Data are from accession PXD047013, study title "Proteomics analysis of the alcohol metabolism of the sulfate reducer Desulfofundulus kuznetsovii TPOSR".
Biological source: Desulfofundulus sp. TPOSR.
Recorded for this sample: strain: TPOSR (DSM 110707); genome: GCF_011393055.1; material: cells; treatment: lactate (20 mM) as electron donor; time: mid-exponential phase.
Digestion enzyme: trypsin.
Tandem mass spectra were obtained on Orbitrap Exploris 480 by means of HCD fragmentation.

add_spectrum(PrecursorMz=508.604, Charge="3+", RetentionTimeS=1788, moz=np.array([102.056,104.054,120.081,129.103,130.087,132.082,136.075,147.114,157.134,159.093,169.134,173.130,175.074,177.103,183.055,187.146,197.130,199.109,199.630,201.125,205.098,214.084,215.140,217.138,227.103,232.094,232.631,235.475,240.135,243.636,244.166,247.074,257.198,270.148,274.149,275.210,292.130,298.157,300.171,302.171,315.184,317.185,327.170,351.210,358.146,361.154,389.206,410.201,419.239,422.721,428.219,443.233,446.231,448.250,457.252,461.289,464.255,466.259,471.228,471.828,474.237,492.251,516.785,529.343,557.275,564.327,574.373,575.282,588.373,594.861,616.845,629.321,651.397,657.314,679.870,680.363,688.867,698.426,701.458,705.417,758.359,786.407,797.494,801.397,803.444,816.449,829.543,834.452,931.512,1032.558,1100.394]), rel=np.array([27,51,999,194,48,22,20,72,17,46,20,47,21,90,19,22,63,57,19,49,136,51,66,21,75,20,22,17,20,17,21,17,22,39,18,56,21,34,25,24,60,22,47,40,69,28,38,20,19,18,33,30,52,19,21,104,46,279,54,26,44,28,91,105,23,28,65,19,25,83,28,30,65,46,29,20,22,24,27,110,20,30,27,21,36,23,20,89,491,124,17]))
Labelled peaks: 147.114 = y1+; 275.210 = y2+; 461.289 = y3+; 574.373 = y4+; 705.417 = y5+; 834.452 = y6+; 931.512 = y7+; 466.259 = y7++; 1032.558 = y8+; 516.785 = y8++; 616.845 = y10++; 688.867 = y12++; 205.098 = b2+; 292.130 = b3+; 492.251 = b5+; 129.103 = y1-H2O+; 130.087 = y1-NH3+; 257.198 = y2-H2O+; 816.449 = y6-H2O+; 457.252 = y7-H2O++; 564.327 = y9-H2O++; 679.870 = y12-H2O++; 680.363 = y12-NH3++; 361.154 = b4-H2O+; 474.237 = b5-H2O+; 575.282 = b6-H2O+; 177.103 = a2+; 464.255 = a5+; 173.130 = internal SL-CO; 175.074 = internal SS; 187.146 = internal LT-CO; 197.130 = internal LT-H2O; 199.109 = internal TP; 201.125 = internal SL; 214.084 = internal GSS-H2O; 215.140 = internal LT; 227.103 = internal PE; 232.094 = internal GSS; 300.171 = internal IW; 302.171 = internal SLT; 315.184 = internal WK; 358.146 = internal PEM; 389.206 = internal SSLT; 471.228 = internal PEMI; 657.314 = internal PEMIW; 102.056 = E immonium; 104.054 = M immonium; 120.081 = F immonium; 159.093 = W immonium
Ranked matches:
1. FGSSLTPEMIWKK	99%
Modifications: none
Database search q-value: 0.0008
Protein: CRISPR-associated protein TM1802 (Cas_TM1802) (SAMN02745219_03415, A0A1M6MEN3)
Position in protein: 619-631
Peptide ends: one end was not made by the enzyme
Order not fixed by the main ion series: S4-L5